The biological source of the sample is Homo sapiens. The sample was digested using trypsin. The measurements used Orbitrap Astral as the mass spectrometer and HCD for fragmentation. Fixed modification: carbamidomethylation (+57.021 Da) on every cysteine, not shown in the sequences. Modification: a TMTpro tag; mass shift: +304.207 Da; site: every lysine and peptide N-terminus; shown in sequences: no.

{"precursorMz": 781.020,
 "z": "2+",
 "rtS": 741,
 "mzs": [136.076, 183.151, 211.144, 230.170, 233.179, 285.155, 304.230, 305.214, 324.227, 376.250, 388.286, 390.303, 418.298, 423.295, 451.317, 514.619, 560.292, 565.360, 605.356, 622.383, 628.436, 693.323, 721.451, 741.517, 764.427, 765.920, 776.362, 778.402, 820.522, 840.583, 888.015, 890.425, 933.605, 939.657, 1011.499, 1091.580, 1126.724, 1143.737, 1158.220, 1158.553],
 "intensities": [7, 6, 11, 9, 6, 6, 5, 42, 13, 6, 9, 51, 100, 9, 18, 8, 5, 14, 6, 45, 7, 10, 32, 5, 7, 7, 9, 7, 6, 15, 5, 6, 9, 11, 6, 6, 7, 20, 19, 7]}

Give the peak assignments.
183.151 (int. PL-CO) | 211.144 (int. PL) | 305.214 (intact tag) | 324.227 (int. PLL) | 390.303 (a1) | 418.298 (b1) | 423.295 (int. PLLV) | 451.317 (y1) | 565.360 (y2) | 605.356 (y3-NH3) | 622.383 (y3) | 628.436 (b3) | 721.451 (y4) | 741.517 (b4) | 820.522 (y5) | 840.583 (b5) | 933.605 (y6) | 939.657 (b6) | 1126.724 (y8-NH3) | 1143.737 (y8)

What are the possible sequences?
IPLLVVGNK
How sure: 99%

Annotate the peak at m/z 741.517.
m/z 741.517 is due to b4, that is, the first 4 residues (IPLL), charge 1+.

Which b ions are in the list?
b1, b3, b4, b5 and b6.

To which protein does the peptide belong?
Ras-related protein Ral-B (RALB, P11234), residues 121 to 129.